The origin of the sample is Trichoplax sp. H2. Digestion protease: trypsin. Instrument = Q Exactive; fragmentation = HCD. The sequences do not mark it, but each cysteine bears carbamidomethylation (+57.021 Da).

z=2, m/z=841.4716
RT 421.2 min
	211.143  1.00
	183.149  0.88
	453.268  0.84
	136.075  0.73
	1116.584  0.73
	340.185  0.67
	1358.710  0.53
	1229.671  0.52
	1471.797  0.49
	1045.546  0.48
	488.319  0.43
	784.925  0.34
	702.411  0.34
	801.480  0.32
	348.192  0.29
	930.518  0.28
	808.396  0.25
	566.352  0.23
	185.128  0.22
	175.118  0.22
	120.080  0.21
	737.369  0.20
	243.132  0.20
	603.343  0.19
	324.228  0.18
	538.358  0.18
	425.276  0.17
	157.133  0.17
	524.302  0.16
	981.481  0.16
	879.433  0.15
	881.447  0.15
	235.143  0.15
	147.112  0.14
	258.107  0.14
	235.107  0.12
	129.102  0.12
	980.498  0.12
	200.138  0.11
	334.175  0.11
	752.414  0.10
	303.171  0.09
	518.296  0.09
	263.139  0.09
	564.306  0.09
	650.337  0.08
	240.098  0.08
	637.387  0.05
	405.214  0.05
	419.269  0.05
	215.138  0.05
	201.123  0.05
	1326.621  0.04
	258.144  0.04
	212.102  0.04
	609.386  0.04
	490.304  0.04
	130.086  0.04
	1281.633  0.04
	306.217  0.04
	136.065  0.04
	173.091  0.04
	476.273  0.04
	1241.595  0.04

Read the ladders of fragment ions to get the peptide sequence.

With m/z 841.4716 and charge 2+, the precursor has a neutral mass of 1680.929 Da.

Here is the y series, read from the C-terminus and starting from water plus a proton (19.018):
y1 175.118: +156.100 = R
y(n) 488.319: +313.201 = residues left unassigned
y(n) 603.343: +115.024 = D
y(n) 702.411: +99.068 = V
y(n) 801.480: +99.069 = V
y(n) 930.518: +129.038 = E
y(n) 1045.546: +115.028 = D
y(n) 1116.584: +71.038 = A
y(n) 1229.671: +113.087 = L/I
y(n) 1358.710: +129.039 = E
y(n) 1471.797: +113.087 = L/I
What is left from the last y ion to MH+: 210.14 = possibly L/I + P (order not shown)

From a start of one proton (1.007), the b ions read from the N-terminal end:
b2 211.143: +210.136 = possibly L/I + P (order not shown)
b3 324.228: +113.085 = L/I
b4 453.268: +129.040 = E
b5 566.352: +113.084 = L/I
b6 637.387: +71.035 = A
b7 752.414: +115.027 = D

Sequence with mass gaps: [210.136]LELADEVVD[313.201]R. L = Leu or Ile.

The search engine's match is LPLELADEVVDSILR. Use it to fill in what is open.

210.136: LP, 210.137 by calculation
313.201: SIL, 313.200 by calculation
Its calculated mass is 1680.930 Da, and the precursor gives 1680.929.

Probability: 99%
Interpreted peaks:
y1: 175.118
a2: 183.149
internal SI: 201.123
b2: 211.143
internal LE-CO: 215.138
internal LE: 243.132
b3-H2O: 306.217
b3: 324.228
internal PLE: 340.185
a4: 425.276
b4: 453.268
y4: 488.319
internal PLELA: 524.302
a5: 538.358
b5: 566.352
y5: 603.343
b6: 637.387
y6: 702.411
b7: 752.414
y14^2: 784.925
y7: 801.480
y8: 930.518
y9: 1045.546
y10: 1116.584
y11: 1229.671
y12: 1358.710
y13: 1471.797
Probable co-eluting peptide: LAYVALDFEQEMQTAASSSSLEK, charge 3, m/z 840.07; its peaks: y1 147.112, b2 185.128, b3 348.192, y4 476.273, b5 518.296, y7 737.369, y8 808.396, y9 879.433